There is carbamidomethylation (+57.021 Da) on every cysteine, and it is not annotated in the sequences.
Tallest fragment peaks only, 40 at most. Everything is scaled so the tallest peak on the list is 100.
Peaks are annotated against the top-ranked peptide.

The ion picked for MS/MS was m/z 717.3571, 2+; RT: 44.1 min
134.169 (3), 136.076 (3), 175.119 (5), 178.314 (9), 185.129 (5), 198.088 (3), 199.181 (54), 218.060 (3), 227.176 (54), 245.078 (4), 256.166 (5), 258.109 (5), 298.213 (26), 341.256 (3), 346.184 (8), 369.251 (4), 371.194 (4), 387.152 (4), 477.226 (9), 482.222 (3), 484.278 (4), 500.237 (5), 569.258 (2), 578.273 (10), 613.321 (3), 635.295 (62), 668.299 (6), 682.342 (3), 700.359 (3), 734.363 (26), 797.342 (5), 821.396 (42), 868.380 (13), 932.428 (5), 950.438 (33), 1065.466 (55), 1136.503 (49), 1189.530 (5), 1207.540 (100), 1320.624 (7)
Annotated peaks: 175.12 y1, 346.18 y3, 477.23 y4, 578.27 y5, 635.30 y6, 734.36 y7, 821.40 y8, 950.44 y9, 1065.47 y10, 1136.50 y11, 1207.54 y12, 1320.62 y13, 227.18 b2, 298.21 b3, 369.25 b4, 484.28 b5, 613.32 b6, 700.36 b7, 932.43 y9-H2O, 1189.53 y12-H2O, 682.34 b7-H2O, 199.18 a2, 341.26 a4, 185.13 int LA, 245.08 int DE, 256.17 int LAA, 258.11 int AAD, 371.19 int LAAD, 387.15 int AADE
Suggested sequence: ILAADESVGTMGNR (99%)
Calculated mass: 1432.6980 Da; Precursor error: +1.1 ppm; Explained intensity: 91%; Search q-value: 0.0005; From protein: Fructose-bisphosphate aldolase B (ALDOB, P05062); Position in protein: 30-43; Taxon: Homo sapiens; Order not fixed by the main ion series: G12-N13

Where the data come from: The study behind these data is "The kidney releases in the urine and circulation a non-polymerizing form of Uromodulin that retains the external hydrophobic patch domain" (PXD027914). Organism: Homo sapiens. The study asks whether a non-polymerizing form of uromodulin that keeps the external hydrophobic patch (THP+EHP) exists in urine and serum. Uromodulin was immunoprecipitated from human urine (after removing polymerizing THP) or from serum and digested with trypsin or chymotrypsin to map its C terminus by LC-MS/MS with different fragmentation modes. Experimental condition: method: Orbitrap Fusion Lumos, trypsin digest, EThcD. Proteins were proteolysed with trypsin. Fragmentation type: HCD.